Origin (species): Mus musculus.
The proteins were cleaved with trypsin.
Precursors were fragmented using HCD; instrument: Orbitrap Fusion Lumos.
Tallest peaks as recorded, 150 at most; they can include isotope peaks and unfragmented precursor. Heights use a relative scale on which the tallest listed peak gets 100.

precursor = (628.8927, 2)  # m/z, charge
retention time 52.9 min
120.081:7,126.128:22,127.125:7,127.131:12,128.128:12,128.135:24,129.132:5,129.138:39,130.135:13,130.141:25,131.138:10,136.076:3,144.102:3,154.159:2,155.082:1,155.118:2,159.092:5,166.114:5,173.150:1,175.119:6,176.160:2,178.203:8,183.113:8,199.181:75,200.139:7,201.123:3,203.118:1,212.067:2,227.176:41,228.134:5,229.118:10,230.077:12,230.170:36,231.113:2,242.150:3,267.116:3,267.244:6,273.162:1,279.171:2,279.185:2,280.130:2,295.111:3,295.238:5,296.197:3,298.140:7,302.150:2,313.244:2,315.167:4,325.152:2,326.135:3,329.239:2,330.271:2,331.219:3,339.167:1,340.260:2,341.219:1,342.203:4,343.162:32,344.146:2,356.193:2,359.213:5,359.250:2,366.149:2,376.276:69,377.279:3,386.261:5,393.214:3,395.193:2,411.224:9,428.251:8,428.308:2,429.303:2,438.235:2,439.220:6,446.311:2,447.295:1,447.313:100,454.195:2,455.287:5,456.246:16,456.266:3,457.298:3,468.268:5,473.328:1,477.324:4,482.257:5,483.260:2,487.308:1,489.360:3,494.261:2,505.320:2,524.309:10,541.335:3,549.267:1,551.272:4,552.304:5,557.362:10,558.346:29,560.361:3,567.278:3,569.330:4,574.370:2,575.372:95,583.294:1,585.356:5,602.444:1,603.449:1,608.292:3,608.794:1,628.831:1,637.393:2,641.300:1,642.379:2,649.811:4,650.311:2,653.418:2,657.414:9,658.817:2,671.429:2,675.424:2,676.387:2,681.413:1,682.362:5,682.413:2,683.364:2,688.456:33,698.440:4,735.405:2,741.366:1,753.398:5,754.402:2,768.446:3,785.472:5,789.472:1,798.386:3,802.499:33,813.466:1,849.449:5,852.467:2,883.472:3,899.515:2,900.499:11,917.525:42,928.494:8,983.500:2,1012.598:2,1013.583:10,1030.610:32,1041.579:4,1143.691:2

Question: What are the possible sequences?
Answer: IILDNLQAK[TMT6plex]
Conf.: 99%

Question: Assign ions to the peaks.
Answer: 126.128 = reporter ion, 127.125 = reporter ion, 127.131 = reporter ion, 128.128 = reporter ion, 128.135 = reporter ion, 129.132 = reporter ion, 129.138 = reporter ion, 130.135 = reporter ion, 130.141 = reporter ion, 131.138 = reporter ion, 199.181 = a_2, 200.139 = internal NL-CO, 201.123 = internal LD-CO, 227.176 = b_2, 228.134 = internal NL, 229.118 = internal LD, 230.077 = internal DN, 230.170 = whole tag, 242.150 = internal LQ, 340.260 = b_3, 342.203 = internal ILD, 343.162 = internal LDN, 356.193 = internal NLQ, 359.250 = y_1-NH3, 376.276 = y_1, 377.279 = y_1 M+1, 429.303 = y_2-H2O, 447.313 = y_2, 455.287 = b_4, 456.246 = internal ILDN, 541.335 = a_5, 552.304 = b_5-NH3, 557.362 = y_3-H2O, 558.346 = y_3-NH3, 569.330 = b_5, 575.372 = y_3, 671.429 = y_4-NH3, 682.413 = b_6, 688.456 = y_4, 785.472 = y_5-NH3, 802.499 = y_5, 899.515 = y_6-H2O, 900.499 = y_6-NH3, 917.525 = y_6, 1012.598 = y_7-H2O, 1013.583 = y_7-NH3, 1030.610 = y_7, 1143.691 = y_8

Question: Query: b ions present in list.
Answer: b2, b3, b4, b5 and b6.

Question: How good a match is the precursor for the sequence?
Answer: +0.5 ppm, based on a calculated m/z of 628.8924.